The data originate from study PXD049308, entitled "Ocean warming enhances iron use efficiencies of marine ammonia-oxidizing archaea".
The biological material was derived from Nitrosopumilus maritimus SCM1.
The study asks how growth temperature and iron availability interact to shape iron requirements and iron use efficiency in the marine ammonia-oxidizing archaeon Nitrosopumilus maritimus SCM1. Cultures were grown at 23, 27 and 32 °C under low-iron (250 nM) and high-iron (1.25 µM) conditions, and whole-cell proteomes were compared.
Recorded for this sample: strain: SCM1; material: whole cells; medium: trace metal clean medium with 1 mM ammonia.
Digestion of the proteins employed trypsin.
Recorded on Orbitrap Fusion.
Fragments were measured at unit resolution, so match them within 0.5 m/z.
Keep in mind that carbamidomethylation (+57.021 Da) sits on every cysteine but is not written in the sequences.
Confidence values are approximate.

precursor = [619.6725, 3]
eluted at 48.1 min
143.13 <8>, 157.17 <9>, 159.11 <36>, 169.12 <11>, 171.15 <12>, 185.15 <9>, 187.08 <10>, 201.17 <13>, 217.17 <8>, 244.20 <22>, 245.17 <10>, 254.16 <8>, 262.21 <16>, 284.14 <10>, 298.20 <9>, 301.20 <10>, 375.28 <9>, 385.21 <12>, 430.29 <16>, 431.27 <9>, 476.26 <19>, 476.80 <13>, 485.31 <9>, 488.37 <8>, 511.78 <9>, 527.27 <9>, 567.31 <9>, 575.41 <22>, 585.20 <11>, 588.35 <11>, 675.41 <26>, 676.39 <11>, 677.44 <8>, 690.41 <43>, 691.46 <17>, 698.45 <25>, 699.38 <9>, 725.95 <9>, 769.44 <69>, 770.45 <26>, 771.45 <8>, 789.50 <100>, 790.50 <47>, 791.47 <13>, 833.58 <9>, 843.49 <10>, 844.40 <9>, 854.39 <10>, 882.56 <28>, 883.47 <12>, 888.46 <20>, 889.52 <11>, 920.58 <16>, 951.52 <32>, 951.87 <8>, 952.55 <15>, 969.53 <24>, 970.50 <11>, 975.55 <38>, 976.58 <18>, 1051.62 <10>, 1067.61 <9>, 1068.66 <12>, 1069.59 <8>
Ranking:
1. EDRPSIALSVVDSLIDK, 99%
Chemical formula: C80H137N21O29; Precursor error: +3.5 ppm; Share of listed intensity explained: 61%; Bonds covered: 11 of 16; From protein: Precorrin-2 C20-methyltransferase (Nmar_0058, A9A549); Residues: 38-54; Residues whose order the peaks leave open: E1-R3, P4-I6, D16-K17
Identified fragments: 201.17 [b3 2+], 217.17 [a2], 244.20 [y2-H2O], 262.21 [y2], 375.28 [y3], 385.21 [b7 2+], 476.26 [b9-H2O 2+], 485.31 [b9 2+], 488.37 [y4], 567.31 [b5-H2O], 575.41 [y5], 690.41 [y6], 691.46 [y6 isotope], 698.45 [b6], 699.38 [b6 isotope], 769.44 [b7], 770.45 [b7 isotope], 789.50 [y7], 790.50 [y7 isotope], 882.56 [b8], 883.47 [b8 isotope], 951.52 [b9-H2O], 969.53 [b9], 970.50 [b9 isotope], 975.55 [y9], 976.58 [y9 isotope], 1068.66 [b10], 1069.59 [b10 isotope]